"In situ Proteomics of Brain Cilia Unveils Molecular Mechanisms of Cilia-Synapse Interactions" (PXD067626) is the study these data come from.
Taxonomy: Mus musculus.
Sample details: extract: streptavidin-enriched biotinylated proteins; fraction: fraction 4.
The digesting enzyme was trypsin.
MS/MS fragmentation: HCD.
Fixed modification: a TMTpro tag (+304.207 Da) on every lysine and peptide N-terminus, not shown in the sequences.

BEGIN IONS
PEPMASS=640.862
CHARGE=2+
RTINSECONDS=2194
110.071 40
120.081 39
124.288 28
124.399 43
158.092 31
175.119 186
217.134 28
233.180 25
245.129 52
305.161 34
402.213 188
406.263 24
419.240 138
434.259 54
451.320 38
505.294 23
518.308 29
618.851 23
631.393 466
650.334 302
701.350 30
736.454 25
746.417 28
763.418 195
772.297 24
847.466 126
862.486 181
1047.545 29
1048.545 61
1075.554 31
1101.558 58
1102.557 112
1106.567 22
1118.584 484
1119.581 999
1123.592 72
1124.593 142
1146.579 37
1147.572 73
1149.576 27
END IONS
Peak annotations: 120.081 immonium F; 158.092 y1-NH3; 175.119 y1; 217.134 int. PF-CO; 245.129 int. PF; 305.161 y2-NH3; 402.213 y3-NH3; 406.263 a1; 419.240 y3; 434.259 b1; 518.308 y4; 631.393 y5; 650.334 b3; 746.417 y6; 763.418 b4; 847.466 y7; 862.486 b5
Top hit: ETDIVPFR, very strong
PTMs: only the fixed ones
Elemental formula: C52[13C]7H94N12[15N]2O17
Theoretical neutral mass: 1279.7097 Da
Explained intensity: 46%
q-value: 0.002
Taxon: Mus musculus
Residues the ladder does not order: P6-F7